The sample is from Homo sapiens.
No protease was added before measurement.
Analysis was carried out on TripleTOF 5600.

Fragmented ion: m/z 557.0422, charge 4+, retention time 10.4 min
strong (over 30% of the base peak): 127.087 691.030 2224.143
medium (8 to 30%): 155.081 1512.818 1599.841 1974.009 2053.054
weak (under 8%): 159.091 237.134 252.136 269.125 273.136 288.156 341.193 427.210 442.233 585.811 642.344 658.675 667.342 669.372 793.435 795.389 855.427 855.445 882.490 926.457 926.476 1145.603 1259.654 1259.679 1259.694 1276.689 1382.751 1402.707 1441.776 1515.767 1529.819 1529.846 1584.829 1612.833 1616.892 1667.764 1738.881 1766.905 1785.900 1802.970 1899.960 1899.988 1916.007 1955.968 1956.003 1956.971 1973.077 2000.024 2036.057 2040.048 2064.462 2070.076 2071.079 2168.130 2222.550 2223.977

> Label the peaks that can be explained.
288.156 is y3; 442.233 is y5; 669.372 is y7; 855.427 is y9; 926.476 is y10; 1276.689 is y13; 1529.819 is y15; 1616.892 is y16; 1802.970 is y17; 1974.009 is y19; 658.675 is y19^3+; 2071.079 is y20; 691.030 is y20^3+; 2168.130 is y21; 155.081 is b2; 252.136 is b3; 1259.654 is y13-17; 1512.818 is y15-17; 1599.841 is y16-17; 1785.900 is y17-17; 1899.960 is y18-17; 1956.003 is y19-18; 1956.971 is y19-17; 2053.054 is y20-18; 1766.905 is b17-17; 127.087 is a2; 269.125 is internal PGN; 341.193 is internal SPR; 159.091 is imm. W

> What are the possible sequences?
GPPGNWSPRPPRAGEARPGPTA
Chance of being right: 99%
Could also be: none

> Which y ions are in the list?
y3, y5, y7, y9, y10, y13, y15, y16, y17, y19, y20 and y21.